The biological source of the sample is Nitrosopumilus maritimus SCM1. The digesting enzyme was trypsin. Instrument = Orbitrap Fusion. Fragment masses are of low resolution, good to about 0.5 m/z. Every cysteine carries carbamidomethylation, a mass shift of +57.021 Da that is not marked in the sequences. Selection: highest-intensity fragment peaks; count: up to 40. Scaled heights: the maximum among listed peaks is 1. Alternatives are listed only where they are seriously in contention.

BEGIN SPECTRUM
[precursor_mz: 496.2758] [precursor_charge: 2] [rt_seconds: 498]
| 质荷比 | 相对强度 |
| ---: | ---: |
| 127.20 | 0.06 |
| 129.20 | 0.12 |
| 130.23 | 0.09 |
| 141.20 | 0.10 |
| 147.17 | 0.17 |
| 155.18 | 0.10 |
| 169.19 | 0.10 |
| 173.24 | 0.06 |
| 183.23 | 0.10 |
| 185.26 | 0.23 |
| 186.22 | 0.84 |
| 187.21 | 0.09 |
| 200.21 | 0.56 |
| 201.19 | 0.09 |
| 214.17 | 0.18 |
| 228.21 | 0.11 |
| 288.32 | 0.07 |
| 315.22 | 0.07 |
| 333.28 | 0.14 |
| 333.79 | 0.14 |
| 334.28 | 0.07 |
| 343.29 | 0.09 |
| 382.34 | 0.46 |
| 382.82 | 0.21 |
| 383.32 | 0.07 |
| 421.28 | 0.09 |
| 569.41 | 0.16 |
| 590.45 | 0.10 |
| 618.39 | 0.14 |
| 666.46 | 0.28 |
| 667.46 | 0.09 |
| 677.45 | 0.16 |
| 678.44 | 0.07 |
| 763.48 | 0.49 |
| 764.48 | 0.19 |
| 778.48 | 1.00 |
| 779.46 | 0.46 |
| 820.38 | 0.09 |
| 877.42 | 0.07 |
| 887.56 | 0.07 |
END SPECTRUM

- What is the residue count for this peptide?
  Residues: 10.

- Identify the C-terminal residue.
  Lysine, i.e. K.

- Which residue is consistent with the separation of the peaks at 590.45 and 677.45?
  A residue mass of 87.03, that of serine (S), matches the observed gap of 87.00.

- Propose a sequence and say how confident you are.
  NVTSGSISVK
Chance of being right: 99%

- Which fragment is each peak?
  {"778.48": "y8", "186.22": "a2", "779.46": "y8 13C", "214.17": "b2", "147.17": "y1", "677.45": "y7", "333.28": "y3", "129.20": "y1-H2O", "228.21": "y2-H2O", "590.45": "y6", "877.42": "y9", "678.44": "y7 13C"}

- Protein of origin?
  Exonuclease SbcC (Nmar_0714, A9A4C1), residues 313 to 322.